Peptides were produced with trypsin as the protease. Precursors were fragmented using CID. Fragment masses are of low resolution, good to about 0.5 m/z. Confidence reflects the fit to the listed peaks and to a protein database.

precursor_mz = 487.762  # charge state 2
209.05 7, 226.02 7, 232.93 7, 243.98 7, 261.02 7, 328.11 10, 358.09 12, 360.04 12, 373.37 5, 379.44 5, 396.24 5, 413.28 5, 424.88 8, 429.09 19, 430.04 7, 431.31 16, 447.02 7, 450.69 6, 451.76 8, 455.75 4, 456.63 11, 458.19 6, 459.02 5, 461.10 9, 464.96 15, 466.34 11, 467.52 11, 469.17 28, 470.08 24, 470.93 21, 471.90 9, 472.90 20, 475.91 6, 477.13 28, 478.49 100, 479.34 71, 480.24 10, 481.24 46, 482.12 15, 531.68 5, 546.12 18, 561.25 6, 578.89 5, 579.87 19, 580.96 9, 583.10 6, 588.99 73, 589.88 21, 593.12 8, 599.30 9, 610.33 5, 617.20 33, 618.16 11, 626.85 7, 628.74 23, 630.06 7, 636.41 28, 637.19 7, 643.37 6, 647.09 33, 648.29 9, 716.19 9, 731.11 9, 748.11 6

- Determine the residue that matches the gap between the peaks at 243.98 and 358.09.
  They sit 114.11 apart, and that matches asparagine (N) (residue mass 114.04).

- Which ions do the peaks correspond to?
  243.98 (y2+) | 358.09 (y3+) | 546.12 (y5+) | 647.09 (y6+) | 431.31 (y8++) | 328.11 (b3+) | 429.09 (b4+) | 617.20 (b6+) | 731.11 (b7+) | 226.02 (y2-H2O+) | 478.49 (precursor-H2O++) | 430.04 (b4+ 13C) | 618.16 (b6+ 13C) | 648.29 (y6+ 13C)

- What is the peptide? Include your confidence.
  [Acetyl]-ATITSTNPK
Reliability: 95%